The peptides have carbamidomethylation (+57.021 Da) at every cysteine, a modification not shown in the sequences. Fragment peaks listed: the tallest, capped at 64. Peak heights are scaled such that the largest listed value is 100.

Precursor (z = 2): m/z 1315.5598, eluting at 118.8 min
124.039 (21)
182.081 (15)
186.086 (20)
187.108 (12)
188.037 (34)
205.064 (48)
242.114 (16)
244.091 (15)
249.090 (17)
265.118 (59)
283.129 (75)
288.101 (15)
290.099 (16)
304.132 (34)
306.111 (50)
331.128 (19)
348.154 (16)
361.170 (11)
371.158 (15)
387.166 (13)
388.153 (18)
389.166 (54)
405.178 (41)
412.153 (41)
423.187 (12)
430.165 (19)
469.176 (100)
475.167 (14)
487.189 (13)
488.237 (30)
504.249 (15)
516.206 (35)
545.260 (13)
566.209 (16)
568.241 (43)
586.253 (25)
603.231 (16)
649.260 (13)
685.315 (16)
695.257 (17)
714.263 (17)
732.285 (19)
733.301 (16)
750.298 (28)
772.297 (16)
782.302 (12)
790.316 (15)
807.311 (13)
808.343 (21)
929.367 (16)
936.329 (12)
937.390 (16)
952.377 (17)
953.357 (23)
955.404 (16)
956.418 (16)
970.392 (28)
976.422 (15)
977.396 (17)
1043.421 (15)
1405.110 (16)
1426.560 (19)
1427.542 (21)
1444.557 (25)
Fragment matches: y1 at 182.081, b2 at 186.086, internal VS at 187.108, internal GM(ox) at 205.064, internal NE at 244.091, internal M(ox)T at 249.090, y2-H2O at 265.118, y2 at 283.129, internal GM(ox)T-H2O at 288.101, internal SSD at 290.099, internal VGM(ox) at 304.132, internal GM(ox)T at 306.111, b4 at 387.166, internal VSSD at 389.166, internal VGM(ox)T at 405.178, y3-H2O at 412.153, y4-CH4SO at 423.187, y3 at 430.165, y4-H2O at 469.176, internal TEDE at 475.167, y4 at 487.189, b5 at 516.206, y5-H2O at 568.241, y5 at 586.253, b6 at 603.231, y6 at 685.315, b7-H2O at 732.285, b7 at 750.298, b8-NH3 at 790.316, b9-H2O at 952.377, b9-NH3 at 953.357, y9-H2O at 956.418, b9 at 970.392, b13-H2O at 1426.560, b13-NH3 at 1427.542, b13 at 1444.557
Candidate sequences:
- NASNESFGYTEDEIVSSDVVGM(ox)TY (firm)
Modified residues: oxidation on M22 | Precursor mass error: +1.4 ppm | Specificity: one end was not made by the enzyme | Order not shown by the fragments: N1-A2, S3-N4, G8-Y9, T10-E13, I14-D18

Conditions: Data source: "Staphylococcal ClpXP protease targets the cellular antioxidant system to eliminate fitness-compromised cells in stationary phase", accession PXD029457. Material from Staphylococcus aureus was analysed. Proteolysis: trypsin. The instrument used was Orbitrap Fusion Lumos.